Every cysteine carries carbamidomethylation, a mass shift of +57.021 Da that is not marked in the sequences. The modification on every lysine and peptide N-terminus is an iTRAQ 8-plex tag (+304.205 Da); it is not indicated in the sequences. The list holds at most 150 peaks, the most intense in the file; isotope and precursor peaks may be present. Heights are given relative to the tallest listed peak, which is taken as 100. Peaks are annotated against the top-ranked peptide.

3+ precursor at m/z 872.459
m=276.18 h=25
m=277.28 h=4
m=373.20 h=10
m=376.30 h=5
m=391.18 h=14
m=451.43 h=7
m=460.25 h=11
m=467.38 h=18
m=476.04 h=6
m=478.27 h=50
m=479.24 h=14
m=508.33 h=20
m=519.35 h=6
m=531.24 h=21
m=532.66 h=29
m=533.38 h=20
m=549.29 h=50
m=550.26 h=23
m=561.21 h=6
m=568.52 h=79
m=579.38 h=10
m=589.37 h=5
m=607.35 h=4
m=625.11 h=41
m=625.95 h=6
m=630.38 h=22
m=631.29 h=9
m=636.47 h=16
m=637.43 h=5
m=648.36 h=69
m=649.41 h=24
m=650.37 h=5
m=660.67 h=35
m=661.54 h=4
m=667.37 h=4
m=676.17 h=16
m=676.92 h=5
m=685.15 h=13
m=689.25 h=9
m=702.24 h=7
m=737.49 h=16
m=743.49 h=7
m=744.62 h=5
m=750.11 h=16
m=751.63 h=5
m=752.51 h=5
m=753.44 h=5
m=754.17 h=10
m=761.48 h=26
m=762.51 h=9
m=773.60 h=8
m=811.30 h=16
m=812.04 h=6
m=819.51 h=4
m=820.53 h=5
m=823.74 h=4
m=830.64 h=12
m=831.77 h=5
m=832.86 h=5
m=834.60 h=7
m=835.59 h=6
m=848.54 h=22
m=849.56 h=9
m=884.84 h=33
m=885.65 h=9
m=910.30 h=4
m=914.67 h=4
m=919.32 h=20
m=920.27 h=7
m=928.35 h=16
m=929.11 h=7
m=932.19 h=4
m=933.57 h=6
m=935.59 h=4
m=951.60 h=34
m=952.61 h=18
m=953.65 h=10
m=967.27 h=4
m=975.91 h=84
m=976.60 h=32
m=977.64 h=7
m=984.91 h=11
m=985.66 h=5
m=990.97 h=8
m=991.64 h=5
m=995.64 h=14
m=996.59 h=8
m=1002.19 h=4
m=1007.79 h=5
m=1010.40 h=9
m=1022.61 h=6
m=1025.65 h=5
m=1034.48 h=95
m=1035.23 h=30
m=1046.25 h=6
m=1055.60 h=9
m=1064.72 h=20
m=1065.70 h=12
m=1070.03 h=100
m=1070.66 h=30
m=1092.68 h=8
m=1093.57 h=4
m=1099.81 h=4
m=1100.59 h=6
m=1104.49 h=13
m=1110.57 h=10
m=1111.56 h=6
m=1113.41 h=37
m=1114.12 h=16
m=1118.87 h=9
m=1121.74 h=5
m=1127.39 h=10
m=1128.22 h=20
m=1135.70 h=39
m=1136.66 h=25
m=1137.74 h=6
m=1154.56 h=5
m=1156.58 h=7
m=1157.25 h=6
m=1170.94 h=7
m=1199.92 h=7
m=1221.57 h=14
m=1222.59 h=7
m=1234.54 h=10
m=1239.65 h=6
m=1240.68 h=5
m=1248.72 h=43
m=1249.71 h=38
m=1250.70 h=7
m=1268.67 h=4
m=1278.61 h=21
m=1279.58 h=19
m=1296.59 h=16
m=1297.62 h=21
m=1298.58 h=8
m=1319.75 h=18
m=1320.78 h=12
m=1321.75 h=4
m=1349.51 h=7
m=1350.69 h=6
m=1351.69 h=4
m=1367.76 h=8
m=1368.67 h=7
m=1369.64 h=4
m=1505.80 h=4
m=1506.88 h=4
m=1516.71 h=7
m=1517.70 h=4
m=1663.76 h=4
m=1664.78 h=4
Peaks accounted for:
- y2+, 276.18
- y3+, 391.18
- y4+, 478.27
- y5+, 549.29
- y6+, 648.36
- y7+, 761.48
- y8+, 848.54
- y9+, 995.64
- y10+, 1110.57
- y11+, 1239.65
- y12+, 1296.59
- y13+, 1367.76
- b1+, 376.30
- b7+, 951.60
- b8+, 1064.72
- b9+, 1135.70
- b9++, 568.52
- b10+, 1248.72
- b10++, 625.11
- b11+, 1319.75
- b11++, 660.67
- b12++, 689.25
- b13+, 1505.80
- b13++, 753.44
- b14++, 811.30
- b15++, 884.84
- b16++, 928.35
- b17++, 984.91
- b18++, 1034.48
- b19++, 1070.03
- b20++, 1113.41
- y3-H2O+, 373.20
- y4-H2O+, 460.25
- y5-H2O+, 531.24
- y6-H2O+, 630.38
- y7-H2O+, 743.49
- y12-H2O+, 1278.61
- y11-H2O+ or b22++, 1221.57
- y4+ M+1, 479.24
- y5+ M+1, 550.26
- y6-H2O+ M+1, 631.29
- y6+ M+1, 649.41
- y7+ M+1, 762.51
- y8+ M+1, 849.56
- b7+ M+1, 952.61
- y9+ M+1, 996.59
- b8+ M+1, 1065.70
- b9+ M+1, 1136.66
- y11+ M+1, 1240.68
- b10+ M+1, 1249.71
- y12-H2O+ M+1, 1279.58
- b11+ M+1, 1320.78
- y13+ M+1, 1368.67
- b13+ M+1, 1506.88
Interpretation: AFNGGTVLAIAGEDFSIVASDTR
Certainty: very high, 99%
Modified residues: only the fixed ones; Intensity explained: 59%; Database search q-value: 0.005; Precursor neutral mass: 2614.355 Da; Peptide ends: one end was not made by the enzyme; Residues whose order the peaks leave open: F2-V7, T22-R23

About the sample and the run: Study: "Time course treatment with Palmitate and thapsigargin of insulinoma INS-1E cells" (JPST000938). organism=Rattus rattus. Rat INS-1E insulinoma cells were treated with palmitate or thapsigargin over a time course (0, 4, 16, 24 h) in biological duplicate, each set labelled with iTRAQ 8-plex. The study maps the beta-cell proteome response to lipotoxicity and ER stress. Experimental condition: material: INS-1E insulinoma cells; strain: INS-1E. The peptides result from digestion with trypsin. Instrument: LTQ Orbitrap Velos, CID. Low-resolution MS/MS; allow 0.5 m/z on fragment masses.